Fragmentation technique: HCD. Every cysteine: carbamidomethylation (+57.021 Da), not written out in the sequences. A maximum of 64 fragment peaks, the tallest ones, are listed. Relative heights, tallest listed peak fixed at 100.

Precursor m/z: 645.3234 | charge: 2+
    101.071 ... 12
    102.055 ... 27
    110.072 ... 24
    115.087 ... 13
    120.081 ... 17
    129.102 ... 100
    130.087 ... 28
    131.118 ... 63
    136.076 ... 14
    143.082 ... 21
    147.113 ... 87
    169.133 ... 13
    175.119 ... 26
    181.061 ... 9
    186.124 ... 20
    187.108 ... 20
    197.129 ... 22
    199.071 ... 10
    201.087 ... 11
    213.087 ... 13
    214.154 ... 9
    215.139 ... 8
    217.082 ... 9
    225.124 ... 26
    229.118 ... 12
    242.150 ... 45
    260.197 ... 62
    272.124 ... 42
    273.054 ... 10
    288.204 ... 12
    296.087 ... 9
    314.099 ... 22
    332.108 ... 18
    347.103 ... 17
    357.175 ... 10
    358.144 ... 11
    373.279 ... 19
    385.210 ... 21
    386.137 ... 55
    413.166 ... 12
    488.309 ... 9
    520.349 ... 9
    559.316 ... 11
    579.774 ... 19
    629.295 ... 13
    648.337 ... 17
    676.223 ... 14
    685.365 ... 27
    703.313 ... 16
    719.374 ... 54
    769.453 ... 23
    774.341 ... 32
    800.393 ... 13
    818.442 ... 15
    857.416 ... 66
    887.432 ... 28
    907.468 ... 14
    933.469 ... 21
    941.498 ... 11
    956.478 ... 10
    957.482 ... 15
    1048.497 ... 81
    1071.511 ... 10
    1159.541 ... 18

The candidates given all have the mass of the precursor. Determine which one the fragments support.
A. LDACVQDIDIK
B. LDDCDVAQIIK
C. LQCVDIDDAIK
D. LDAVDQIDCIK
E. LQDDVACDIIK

The answer is E. How many b and y ions match? 4 for A, 4 for B, 4 for C, 4 for D and 11 for E.

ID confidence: 0.99
Peak annotations: immonium Q (101.07), y1-H2O (129.10), y1-NH3 (130.09), y1 (147.11), a2 (214.15), b2-NH3 (225.12), b2 (242.15), y2 (260.20), internal ACD (347.10), b3 (357.18), y3 (373.28), y4 (488.31), y10-H2O^2 (579.77), y5 (648.34), y6 (719.37), y7 (818.44), y8 (933.47), y9 (1048.50)